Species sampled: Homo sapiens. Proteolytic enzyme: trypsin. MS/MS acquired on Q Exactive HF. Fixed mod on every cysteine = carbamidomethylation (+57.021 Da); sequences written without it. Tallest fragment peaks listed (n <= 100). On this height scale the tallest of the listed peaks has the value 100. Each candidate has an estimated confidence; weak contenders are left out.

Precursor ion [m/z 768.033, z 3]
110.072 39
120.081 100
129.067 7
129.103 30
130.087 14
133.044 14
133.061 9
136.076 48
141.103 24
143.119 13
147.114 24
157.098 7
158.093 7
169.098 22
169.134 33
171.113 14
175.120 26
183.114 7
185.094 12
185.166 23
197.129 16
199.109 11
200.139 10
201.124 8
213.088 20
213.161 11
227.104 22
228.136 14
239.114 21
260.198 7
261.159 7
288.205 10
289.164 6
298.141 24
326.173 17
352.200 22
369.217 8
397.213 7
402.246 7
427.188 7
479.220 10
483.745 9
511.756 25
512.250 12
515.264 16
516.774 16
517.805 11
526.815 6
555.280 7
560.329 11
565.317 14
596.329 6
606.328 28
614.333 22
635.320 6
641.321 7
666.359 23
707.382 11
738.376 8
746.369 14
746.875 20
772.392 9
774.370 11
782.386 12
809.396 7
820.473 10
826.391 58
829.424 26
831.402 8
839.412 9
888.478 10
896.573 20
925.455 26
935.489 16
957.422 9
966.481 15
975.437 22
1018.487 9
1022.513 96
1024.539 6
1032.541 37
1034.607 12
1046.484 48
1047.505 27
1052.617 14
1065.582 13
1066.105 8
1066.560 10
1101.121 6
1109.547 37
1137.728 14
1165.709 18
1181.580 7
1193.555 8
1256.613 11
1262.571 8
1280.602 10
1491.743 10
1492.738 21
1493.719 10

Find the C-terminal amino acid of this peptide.
Arginine [R].

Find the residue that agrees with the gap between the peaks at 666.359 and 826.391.
A residue mass of 160.031, that of cysteine (C) with carbamidomethylation, matches the observed gap of 160.032.

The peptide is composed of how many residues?
The peptide is 20 residues long.

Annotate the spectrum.
ion	m/z
immonium H	110.072
immonium F	120.081
GA internal	129.067
immonium C(cam)	133.044
immonium Y	136.076
SP-CO internal	157.098
y1-NH3	158.093
PV-CO internal	169.134
y1	175.120
SP internal	185.094
PV internal	197.129
LN-CO internal	200.139
LN internal	228.136
b2	239.114
y2	289.164
b3	352.200
y3	402.246
b9-H2O²⁺	479.220
y8²⁺	511.756
b4	515.264
y9²⁺	555.280
y4	565.317
b5-H2O	596.329
b5	614.333
y5	666.359
a6	746.369
b6	774.370
y6	826.391
y7	925.455
b9-H2O	957.422
b9	975.437
a10	1018.487
y8	1022.513
b10	1046.484
y9	1109.547
b11	1193.555
y10	1256.613
b12-H2O	1262.571

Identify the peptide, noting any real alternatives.
THLYVCGSGAFSPVCTYLNR
Posterior probability: 0.99

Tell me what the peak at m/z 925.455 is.
m/z 925.455: y7, the last 7 residues (VCTYLNR), charge 1+.